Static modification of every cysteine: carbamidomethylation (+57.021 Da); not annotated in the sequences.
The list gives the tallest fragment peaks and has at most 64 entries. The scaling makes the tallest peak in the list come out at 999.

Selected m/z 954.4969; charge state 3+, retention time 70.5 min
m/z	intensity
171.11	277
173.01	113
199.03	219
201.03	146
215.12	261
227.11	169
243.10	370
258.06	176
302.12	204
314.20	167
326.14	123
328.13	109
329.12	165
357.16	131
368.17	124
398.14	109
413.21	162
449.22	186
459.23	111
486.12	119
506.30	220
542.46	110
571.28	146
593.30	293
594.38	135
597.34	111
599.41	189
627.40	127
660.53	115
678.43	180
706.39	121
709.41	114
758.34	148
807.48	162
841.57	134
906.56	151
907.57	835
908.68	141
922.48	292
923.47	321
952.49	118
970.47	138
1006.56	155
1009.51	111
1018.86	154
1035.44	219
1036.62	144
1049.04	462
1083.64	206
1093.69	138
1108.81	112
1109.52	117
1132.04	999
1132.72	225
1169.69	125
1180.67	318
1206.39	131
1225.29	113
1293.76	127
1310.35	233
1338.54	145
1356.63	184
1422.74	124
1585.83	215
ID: LEAEGVPEVSEK[+8.0142]YEISSVPTFLFFK[+8.0142] (prob. 99%)
Intensity explained: 45%; Cleavages seen: 14 of 24; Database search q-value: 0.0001; Source protein: Glutaredoxin-3 (GLRX3, O76003); Location: 68-92; Organism: Homo sapiens; Residues whose order the peaks leave open: L1-E2, E4-V6, E8-K12, P19-T20, F21-L22, F24-K25
Peaks accounted for: 302.12 y2; 449.22 y3; 709.41 y5; 907.57 y7; 1006.56 y8; 1093.69 y9; 1180.67 y10; 1293.76 y11; 1422.74 y12; 1585.83 y13; 1083.64 y18^2; 1132.04 y19^2; 1310.35 y23^2; 243.10 b2; 314.20 b3; 599.41 b6; 841.57 b15^2; 678.43 b7-H2O; 906.56 b9-H2O; 215.12 a2; 807.48 b8-H2O or y21^3; 908.68 y7 isotope

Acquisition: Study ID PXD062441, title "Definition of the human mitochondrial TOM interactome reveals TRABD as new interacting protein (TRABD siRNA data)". The sample derives from Homo sapiens. SILAC-labelled HEK293 Flp-In T-REx cells, siRNA knockdown for 72 h, equal lysate amounts mixed, urea lysis, reduction/alkylation, tryptic in-solution digestion; Vanquish Neo UHPLC coupled to Orbitrap Ascend Tribrid. Recorded for this sample: strain: HEK293 Flp-In T-REx; material: whole cell lysate; medium: SILAC DMEM high glucose with 10% dialyzed FBS; time: 72 h after siRNA transfection; silac mix: TRABD siRNA versus non-targeting siRNA. The enzyme used for digestion was trypsin. Note that the data were acquired on Orbitrap Ascend with HCD fragmentation. Fragment tolerance: 0.5 m/z.